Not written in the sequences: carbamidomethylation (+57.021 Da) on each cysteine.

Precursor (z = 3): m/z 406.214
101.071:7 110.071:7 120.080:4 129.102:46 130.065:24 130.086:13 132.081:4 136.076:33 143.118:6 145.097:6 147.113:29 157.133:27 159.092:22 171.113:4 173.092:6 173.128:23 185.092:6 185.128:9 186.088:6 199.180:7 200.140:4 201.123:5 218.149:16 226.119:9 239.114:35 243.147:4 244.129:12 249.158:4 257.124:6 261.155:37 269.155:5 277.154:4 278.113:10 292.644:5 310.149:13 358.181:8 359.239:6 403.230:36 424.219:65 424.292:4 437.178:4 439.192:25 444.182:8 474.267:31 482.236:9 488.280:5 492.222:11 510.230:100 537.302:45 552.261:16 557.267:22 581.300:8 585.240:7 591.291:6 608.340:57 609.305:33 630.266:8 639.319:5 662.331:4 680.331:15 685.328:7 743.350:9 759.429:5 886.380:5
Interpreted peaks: 510.230 b5, 424.219 y3, 608.340 y5, 129.102 y1-H2O, 537.302 y4, 261.155 y2, 239.114 b2, 136.076 Y immonium, 147.113 y1, 157.133 internal AL-CO, 439.192 b4, 680.331 b7, 130.086 y1-NH3, 310.149 b3, 244.129 y2-NH3, 492.222 b5-H2O, 278.113 internal YN, 185.128 internal AL, 482.236 a5, 110.071 H immonium, 591.291 b6-H2O, 269.155 y4++, 662.331 b7-H2O, 249.158 internal LY-CO, 243.147 y2-H2O, 277.154 internal LY
Call: THAEAVALYNK
How sure: confident, 99%
PTMs: none
Monoisotopic mass: 1215.6248 Da
Matched intensity: 61%
Backbone bonds with an ion: 9 of 10
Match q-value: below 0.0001
Probable second peptide in the scan: IGRDDWAGQAK (3+, m/z 406.21): 171.113 b2, 218.149 y2, 403.230 y4, 474.267 y5, 557.267 b5, 743.350 b6

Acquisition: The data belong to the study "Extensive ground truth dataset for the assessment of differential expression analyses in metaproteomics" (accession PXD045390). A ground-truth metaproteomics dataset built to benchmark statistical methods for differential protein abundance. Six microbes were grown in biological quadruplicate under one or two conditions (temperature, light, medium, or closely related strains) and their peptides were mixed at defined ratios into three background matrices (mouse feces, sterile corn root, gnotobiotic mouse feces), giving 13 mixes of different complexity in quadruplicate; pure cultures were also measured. enzyme=trypsin. Peptides were fragmented with HCD and the spectra were recorded on Orbitrap Exploris 480.